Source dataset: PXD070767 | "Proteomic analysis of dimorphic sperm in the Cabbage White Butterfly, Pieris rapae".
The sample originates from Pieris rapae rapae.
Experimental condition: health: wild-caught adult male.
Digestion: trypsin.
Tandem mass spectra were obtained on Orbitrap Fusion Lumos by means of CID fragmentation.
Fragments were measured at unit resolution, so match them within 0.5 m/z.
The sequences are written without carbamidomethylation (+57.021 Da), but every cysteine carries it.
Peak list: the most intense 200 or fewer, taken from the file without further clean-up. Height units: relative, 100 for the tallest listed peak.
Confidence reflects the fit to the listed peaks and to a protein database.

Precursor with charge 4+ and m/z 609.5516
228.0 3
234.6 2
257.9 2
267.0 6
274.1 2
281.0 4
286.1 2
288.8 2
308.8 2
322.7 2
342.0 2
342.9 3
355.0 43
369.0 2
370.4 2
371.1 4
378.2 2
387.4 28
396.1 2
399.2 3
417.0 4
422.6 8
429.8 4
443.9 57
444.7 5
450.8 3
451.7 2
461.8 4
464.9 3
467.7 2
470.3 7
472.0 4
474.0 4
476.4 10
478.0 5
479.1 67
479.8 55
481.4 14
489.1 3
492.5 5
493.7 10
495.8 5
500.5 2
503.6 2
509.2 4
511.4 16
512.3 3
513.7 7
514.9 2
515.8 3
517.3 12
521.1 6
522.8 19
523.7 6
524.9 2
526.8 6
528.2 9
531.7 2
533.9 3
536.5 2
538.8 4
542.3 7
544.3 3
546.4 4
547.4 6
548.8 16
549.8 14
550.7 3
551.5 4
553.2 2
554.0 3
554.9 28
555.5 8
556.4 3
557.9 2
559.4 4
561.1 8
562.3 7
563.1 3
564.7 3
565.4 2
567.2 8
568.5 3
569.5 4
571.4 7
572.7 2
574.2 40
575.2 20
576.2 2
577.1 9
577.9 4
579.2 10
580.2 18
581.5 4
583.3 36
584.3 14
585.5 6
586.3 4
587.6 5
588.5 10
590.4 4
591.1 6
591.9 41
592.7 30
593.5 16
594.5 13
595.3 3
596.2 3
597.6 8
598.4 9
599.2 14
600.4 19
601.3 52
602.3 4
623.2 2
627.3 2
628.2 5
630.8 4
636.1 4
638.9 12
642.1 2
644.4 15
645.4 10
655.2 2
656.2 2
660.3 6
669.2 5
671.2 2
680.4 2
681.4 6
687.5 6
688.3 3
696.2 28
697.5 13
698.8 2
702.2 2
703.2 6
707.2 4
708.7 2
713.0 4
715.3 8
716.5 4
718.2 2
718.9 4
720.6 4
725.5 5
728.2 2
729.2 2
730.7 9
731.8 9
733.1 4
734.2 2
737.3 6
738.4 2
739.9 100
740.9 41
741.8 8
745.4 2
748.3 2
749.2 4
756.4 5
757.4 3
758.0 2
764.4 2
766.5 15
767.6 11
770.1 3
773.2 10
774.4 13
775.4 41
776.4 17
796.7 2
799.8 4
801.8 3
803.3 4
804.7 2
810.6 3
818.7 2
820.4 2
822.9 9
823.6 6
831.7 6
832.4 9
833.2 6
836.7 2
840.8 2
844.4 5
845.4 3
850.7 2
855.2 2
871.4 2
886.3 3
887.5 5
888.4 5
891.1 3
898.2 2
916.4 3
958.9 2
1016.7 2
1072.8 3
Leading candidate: GYRPGIELASDEADIGMKEEVR
Probability correct: 99%
Other contenders: none close
Mods: none | Mass error: -1.0 ppm | Matched intensity: 28% | Bond coverage: 8 of 21 | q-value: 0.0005 | Observed mass: 2434.177 Da | Order not shown by the fragments: G1-I6, A13-D14, I15-R22
Fragment assignments:
* 387.4 = b7++
* 443.9 = b8++
* 479.1 = b9++
* 481.4 = y8++
* 493.7 = y13+++
* 522.8 = b10++
* 574.2 = y10++
* 580.2 = b11++
* 638.9 = y11++
* 644.4 = b6
* 696.2 = y12++
* 739.9 = y13++
* 774.4 = y6-NH3
* 775.4 = y14++
* 822.9 = b16++ or y15-H2O++